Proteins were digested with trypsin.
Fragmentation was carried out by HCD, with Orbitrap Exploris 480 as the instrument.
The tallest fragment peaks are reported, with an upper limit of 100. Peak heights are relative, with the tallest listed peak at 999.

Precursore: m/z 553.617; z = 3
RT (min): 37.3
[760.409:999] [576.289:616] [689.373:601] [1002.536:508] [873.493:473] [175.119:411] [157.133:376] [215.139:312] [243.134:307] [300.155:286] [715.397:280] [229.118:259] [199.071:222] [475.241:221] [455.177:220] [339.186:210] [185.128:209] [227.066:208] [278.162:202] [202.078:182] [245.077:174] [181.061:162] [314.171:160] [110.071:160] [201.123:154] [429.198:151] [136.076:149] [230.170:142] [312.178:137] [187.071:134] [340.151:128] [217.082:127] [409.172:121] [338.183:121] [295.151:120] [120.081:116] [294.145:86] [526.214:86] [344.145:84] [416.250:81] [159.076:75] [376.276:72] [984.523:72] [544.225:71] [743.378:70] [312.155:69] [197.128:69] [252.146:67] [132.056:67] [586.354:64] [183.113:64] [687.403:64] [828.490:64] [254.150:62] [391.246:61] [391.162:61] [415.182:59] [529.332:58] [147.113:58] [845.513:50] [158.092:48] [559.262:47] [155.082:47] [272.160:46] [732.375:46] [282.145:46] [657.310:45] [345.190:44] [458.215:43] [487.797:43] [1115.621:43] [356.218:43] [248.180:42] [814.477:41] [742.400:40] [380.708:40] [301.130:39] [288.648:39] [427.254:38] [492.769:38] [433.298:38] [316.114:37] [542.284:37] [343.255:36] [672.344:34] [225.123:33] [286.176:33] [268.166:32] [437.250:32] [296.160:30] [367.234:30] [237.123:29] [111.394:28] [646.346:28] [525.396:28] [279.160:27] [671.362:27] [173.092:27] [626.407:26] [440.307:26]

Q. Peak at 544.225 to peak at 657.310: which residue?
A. Gap 113.085: leucine or isoleucine (L/I), residue mass 113.084.

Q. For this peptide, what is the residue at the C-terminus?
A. Arginine (R)

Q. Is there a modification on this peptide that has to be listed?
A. No.

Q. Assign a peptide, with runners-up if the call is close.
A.
1. EDLDAIEIALTYHR [almost certain]

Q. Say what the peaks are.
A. 110.071 is imm. H, 136.076 is imm. Y, 157.133 is internal AI-CO, 158.092 is y1-NH3, 159.076 is internal DA-CO, 175.119 is y1, 185.128 is internal AI, 187.071 is internal DA, 197.128 is internal LT-H2O, 201.123 is internal DL-CO, 215.139 is internal LT, 217.082 is a2, 225.123 is internal IE-H2O, 227.066 is b2-H2O, 229.118 is internal DL, 243.134 is internal IE, 245.077 is b2, 268.166 is internal ALT-H2O, 286.176 is internal ALT, 288.648 is y4++, 295.151 is y2-NH3, 296.160 is internal AIE-H2O, 300.155 is internal LDA, 301.130 is internal YH, 312.178 is y2, 314.171 is internal AIE, 340.151 is b3-H2O, 344.145 is internal DLD, 345.190 is y5++, 356.218 is internal IEI, 380.708 is y6++, 415.182 is internal DLDA, 427.254 is internal AIEI, 429.198 is internal DAIE, 437.250 is y7++, 455.177 is b4-H2O, 458.215 is y3-NH3, 475.241 is y3, 492.769 is y8-H2O++, 526.214 is b5-H2O, 544.225 is b5, 559.262 is y4-NH3, 576.289 is y4, 657.310 is b6, 671.362 is y5-H2O, 672.344 is y5-NH3, 689.373 is y5, 742.400 is y6-H2O, 743.378 is y6-NH3, 760.409 is y6, 873.493 is y7, 984.523 is y8-H2O, 1002.536 is y8, 1115.621 is y9